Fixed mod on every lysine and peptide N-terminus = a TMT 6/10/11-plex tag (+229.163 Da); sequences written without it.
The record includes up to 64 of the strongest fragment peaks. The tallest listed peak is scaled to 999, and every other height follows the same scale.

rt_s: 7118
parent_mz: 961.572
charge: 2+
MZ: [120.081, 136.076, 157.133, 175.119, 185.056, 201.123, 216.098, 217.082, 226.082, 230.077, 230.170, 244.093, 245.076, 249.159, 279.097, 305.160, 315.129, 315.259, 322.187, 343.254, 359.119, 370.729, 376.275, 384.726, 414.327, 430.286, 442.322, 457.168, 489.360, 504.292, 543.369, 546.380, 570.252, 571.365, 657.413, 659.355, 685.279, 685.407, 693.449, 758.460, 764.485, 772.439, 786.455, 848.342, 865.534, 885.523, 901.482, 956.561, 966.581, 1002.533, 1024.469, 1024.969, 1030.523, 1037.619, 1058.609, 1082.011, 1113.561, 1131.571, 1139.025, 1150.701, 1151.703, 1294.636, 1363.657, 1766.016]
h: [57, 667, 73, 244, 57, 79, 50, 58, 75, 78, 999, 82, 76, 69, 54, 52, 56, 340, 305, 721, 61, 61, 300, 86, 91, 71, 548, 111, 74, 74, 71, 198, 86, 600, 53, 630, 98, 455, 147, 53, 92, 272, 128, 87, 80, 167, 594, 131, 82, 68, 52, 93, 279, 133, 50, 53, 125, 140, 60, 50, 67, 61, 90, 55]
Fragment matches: 376.275 (y1 +K), 489.360 (y2 +L), 546.380 (y3 +G), 693.449 (y4 +F), 764.485 (y5 +A), 865.534 (y6 +T), 966.581 (y7 +T), 1037.619 (y8 +A), 1150.701 (y9 +I), 343.254 (b1 +L), 430.286 (b2 +S), 659.355 (b4 +ND), 772.439 (b5 +I), 885.523 (b6 +I), 956.561 (b7 +A), 315.259 (a1), 120.081 (imm F), 230.170 (tag ion), 1151.703 (y9 iso1)
What it could be:
1. LSNDIIATTAFGLK (almost certain, 99%)
Calculated mass: 1921.1290 Da
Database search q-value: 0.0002
Protein match: Cytochrome P450 9b2 (Cyp9b2, Q9V4I1)
Protein positions: 185-198
Neutral mass: 1921.129 Da

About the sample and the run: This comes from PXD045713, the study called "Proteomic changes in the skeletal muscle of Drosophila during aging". In terms of species, the sample is from Drosophila melanogaster. Experimental condition: run type: fraction series; strain: w1118; material: thorax (skeletal muscle), male; mixed conditions: age 1 week and 8 weeks; fraction: 9. The proteins were cleaved with trypsin. Fragmentation by HCD; spectra measured on Orbitrap Fusion.